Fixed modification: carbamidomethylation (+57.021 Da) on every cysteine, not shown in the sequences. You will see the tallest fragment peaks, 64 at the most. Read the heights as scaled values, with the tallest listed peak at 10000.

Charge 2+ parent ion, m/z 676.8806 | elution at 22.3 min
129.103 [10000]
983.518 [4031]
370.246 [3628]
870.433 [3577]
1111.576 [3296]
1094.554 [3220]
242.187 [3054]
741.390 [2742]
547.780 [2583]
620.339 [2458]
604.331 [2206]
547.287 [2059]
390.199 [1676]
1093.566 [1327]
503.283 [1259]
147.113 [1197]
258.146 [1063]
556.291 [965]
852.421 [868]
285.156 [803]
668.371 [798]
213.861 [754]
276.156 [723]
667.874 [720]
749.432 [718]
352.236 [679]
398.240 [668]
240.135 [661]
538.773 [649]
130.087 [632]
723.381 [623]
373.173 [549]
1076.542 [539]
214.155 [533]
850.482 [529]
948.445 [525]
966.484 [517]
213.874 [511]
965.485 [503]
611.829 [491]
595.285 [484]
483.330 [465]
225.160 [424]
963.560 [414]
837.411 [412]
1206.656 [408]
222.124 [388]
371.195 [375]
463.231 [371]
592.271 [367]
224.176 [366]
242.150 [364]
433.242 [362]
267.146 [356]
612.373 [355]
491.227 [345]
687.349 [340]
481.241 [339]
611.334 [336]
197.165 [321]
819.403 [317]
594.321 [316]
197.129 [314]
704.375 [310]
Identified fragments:
129.103  y1-H2O
130.087  y1-NH3
147.113  y1
214.155  internal QI-CO
224.176  b2-H2O
225.160  b2-NH3
242.150  internal QI
242.187  b2
258.146  y2-H2O
276.156  y2
352.236  b3-H2O
370.246  b3
371.195  y6++
373.173  y3-NH3
390.199  y3
481.241  internal IEHT
483.330  b4
503.283  y4
547.287  y9-H2O++
547.780  y9-NH3++
556.291  y9++
604.331  y5
611.334  y10-H2O++
611.829  y10-NH3++
612.373  b5
620.339  y10++
667.874  prec-H2O++
668.371  prec-NH3++
723.381  y6-H2O
741.390  y6
749.432  b6
850.482  b7
852.421  y7-H2O
870.433  y7
963.560  b8
966.484  y8-NH3
983.518  y8
1093.566  y9-H2O
1094.554  y9-NH3
1111.576  y9
1206.656  b10
Proposed peptides:
#1 LKQIEHTLNEK - 0.99
Precursor error: +0.5 ppm | Bond coverage: 10 of 10 | Observed mass: 1351.747 Da

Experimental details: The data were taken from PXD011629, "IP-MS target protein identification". Experimental condition: material: SDS-PAGE gel band of immunoprecipitate; treatment: immunoprecipitation with monoclonal antibody; extract: antibody pull-down, in-gel digest. The peptides come from proteins digested with trypsin. The method of fragmentation was HCD.